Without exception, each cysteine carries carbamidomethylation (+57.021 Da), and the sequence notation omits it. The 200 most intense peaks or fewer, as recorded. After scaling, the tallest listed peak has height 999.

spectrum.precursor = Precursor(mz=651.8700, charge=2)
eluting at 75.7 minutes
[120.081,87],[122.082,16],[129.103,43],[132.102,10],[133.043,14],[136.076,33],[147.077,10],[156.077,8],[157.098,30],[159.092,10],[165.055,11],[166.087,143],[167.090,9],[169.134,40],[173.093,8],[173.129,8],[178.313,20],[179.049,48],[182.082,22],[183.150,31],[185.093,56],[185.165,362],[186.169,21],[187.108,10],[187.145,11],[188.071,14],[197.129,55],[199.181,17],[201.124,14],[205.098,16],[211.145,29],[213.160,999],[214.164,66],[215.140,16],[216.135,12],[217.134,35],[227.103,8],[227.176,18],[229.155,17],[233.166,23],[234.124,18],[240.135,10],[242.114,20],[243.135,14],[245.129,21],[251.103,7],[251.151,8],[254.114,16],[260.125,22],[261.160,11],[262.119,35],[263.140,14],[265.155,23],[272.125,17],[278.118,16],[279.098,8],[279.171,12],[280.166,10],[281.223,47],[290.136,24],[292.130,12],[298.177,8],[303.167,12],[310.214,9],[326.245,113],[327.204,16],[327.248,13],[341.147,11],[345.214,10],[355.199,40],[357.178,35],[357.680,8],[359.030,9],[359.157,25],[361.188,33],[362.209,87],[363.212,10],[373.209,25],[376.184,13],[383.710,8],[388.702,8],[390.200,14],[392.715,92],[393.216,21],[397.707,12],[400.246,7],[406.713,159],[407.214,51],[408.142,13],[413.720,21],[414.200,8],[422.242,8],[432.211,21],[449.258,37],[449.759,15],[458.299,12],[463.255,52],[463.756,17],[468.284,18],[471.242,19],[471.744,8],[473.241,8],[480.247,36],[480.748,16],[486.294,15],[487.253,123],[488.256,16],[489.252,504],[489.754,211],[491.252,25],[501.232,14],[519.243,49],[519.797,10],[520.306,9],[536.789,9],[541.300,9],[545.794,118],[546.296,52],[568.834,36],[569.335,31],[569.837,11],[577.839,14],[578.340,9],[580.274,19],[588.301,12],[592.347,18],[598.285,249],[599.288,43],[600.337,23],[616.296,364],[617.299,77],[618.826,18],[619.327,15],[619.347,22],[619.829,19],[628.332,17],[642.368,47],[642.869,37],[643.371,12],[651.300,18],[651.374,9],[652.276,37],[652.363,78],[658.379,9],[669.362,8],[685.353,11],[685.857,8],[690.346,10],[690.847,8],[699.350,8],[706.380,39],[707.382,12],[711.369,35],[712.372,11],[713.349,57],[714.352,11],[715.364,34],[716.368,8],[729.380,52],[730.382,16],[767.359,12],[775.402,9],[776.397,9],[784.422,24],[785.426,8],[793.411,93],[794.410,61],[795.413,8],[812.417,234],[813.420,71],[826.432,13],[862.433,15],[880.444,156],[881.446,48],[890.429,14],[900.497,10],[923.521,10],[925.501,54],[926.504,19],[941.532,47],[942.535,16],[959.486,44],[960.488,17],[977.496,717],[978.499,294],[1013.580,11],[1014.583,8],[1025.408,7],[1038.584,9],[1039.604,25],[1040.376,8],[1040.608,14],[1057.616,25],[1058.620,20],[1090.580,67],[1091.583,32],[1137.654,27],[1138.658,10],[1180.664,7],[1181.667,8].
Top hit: VLLPSSSKEPVF
Assignment confidence: 0.99
Chemical formula: C61H99N13O18; Calculated monoisotopic mass: 1301.7231 Da; Explained intensity: 64%; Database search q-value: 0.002; From protein: Lipopolysaccharide-binding protein (LBP, P18428); Location: 368-379; Taxon: Homo sapiens; Precursor neutral mass: 1301.725 Da
Peak labels: y1 (166.09) | y2 (265.16) | y3 (362.21) | y4 (491.25) | y5 (619.35) | y6 (706.38) | y7 (793.41) | y8 (880.44) | y9 (977.50) | y9(2+) (489.25) | y10 (1090.58) | y10(2+) (545.79) | b2 (213.16) | b3 (326.25) | b9 (941.53) | b10 (1038.58) | b10(2+) (519.80) | b11 (1137.65) | y4-H2O (473.24) | y7-H2O (775.40) | y8-H2O (862.43) | y8-NH3(2+) (432.21) | y9-H2O (959.49) | y9-H2O(2+) (480.25) | y10-H2O(2+) (536.79) | b9-H2O (923.52) | a2 (185.17) | int PS-CO (157.10) | int PV-CO (169.13) | int LP-CO (183.15) | int PS (185.09) | int PV (197.13) | int LL-CO (199.18) | int LP (211.15) | int SK (216.14) | int EP (227.10) | int LL (227.18) | int PSS-H2O (254.11) | int PSS (272.13) | int LPS-H2O (280.17) | int LPS (298.18) | int SSK (303.17) | int KEP (355.20) | int PSSS (359.16) | int SSSK (390.20) | int PSSSK (487.25) | int PSSSKE (616.30) | imm(F) (120.08) | y1+i (167.09) | a2+i (186.17) | b2+i (214.16) | b3+i (327.25) | y3+i (363.21) | y9-H2O(2+)+i (480.75) | int PSSSK+i (488.26) | y9(2+)+i (489.75) | y10(2+)+i (546.30) | int PSSSKE+i (617.30) | y6+i (707.38) | y7+i (794.41) | y7+2i (795.41) | y8+i (881.45) | b9+i (942.54) | y9-H2O+i (960.49) | y9+i (978.50) | y10+i (1091.58) | b11+i (1138.66)

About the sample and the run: Origin (species): Homo sapiens. Conditions of this sample: method: Orbitrap Fusion Lumos, chymotrypsin digest, EThcD. The digestion used chymotrypsin. Fragmentation was done with HCD.